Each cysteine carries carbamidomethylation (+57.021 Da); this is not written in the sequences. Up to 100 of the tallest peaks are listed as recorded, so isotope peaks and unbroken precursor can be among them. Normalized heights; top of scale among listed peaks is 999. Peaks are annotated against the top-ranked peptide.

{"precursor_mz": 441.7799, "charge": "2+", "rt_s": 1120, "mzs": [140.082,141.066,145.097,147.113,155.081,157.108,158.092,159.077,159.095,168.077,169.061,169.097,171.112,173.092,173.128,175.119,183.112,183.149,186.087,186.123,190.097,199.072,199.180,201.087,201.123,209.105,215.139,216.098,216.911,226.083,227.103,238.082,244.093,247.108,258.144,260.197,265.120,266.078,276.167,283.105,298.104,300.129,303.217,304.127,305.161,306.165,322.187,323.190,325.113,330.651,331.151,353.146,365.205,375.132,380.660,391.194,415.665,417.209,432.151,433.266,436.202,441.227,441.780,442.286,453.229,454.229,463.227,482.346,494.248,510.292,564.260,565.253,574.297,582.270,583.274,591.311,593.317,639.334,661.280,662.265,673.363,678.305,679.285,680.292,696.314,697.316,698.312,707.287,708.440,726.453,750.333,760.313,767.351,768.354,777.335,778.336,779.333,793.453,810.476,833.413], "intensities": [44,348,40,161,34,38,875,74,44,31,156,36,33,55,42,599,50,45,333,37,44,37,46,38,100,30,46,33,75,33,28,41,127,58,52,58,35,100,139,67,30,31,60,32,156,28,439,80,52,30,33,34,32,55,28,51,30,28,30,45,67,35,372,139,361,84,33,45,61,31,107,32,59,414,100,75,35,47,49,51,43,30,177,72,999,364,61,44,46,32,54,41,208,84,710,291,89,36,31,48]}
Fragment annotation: y1 +R = 175.12, y6 = 726.45, b4 = 482.35, b6 +PE = 708.44, y1-H2O = 157.11, y1-NH3 = 158.09, precursor-NH3++ = 433.27, precursor++ = 441.78, y1-NH3 M+1 = 159.10, precursor++ M+1 = 442.29
Possible identities:
1. RLLVPER	90%
PTMs: none; Calculated monoisotopic mass: 881.5447 Da; Precursor mass error: +0.6 ppm; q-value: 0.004; Protein match: Nuclear pore complex protein Nup214 (NUP214, F1MH31); Neutral mass: 881.545 Da
Probably mixed in: NANEMFR, charge 2, m/z 441.20; its peaks: b2 = 186.09, b3 = 300.13, y2 = 322.19, y3 = 453.23, y4 = 582.27, y5 = 696.31, b6 = 707.29, y6 = 767.35

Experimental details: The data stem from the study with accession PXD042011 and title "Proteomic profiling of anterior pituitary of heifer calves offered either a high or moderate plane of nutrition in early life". The sample was prepared from Bos taurus. Recorded for this sample: material: anterior pituitary; time: 21 weeks of age. Proteins were cut into peptides with trypsin. Measured on Q Exactive HF (HCD).